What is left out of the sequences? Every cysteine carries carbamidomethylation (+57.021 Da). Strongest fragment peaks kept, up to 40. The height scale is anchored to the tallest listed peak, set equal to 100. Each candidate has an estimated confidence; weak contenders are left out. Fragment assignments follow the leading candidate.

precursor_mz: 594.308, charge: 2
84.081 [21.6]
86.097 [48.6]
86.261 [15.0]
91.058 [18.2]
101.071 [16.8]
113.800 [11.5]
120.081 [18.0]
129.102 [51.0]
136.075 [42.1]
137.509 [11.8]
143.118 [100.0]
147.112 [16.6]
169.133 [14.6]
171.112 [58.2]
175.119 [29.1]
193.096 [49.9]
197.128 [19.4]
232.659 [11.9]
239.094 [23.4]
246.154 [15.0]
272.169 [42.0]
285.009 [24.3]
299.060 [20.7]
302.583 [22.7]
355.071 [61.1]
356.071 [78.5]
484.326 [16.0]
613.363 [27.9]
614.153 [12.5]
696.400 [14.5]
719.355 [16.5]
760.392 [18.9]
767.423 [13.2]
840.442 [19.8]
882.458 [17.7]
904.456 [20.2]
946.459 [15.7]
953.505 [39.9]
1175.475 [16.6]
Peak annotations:
- 175.119: y1 +R
- 272.169: y2 +P
- 484.326: y4 +VI
- 613.363: y5 +E
- 760.392: y6 +M[+15.9949]
- 946.459: y8 +DA
- 171.112: b2 +AV
- 696.400: y6-CH4SO
- 882.458: y8-CH4SO
- 953.505: y9-CH4SO
- 143.118: a2
- 86.097: immonium L/I
Proposed peptide: AVADAM[+15.9949]EVIPR
How sure: 0.99
Modifications: oxidation on M6
Chemical formula: C50H86N14O17S
Bonds covered: 7 of 10
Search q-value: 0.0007
Source protein: T-complex protein 1 subunit gamma (ASPBRDRAFT_192115, A0A1L9UWE8)
Location: 439-449
Organism: Aspergillus brasiliensis
Residues whose order the peaks leave open: A1-V2, D4-A5, V8-I9

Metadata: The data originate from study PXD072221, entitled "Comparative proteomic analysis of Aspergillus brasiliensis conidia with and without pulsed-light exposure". The biological material was derived from Aspergillus brasiliensis CBS 101740. Recorded for this sample: strain: CBS 101740; material: conidia; treatment: untreated control; dose: 0 J/cm2. The digest was prepared with trypsin. Instrument of acquisition: Q Exactive HF.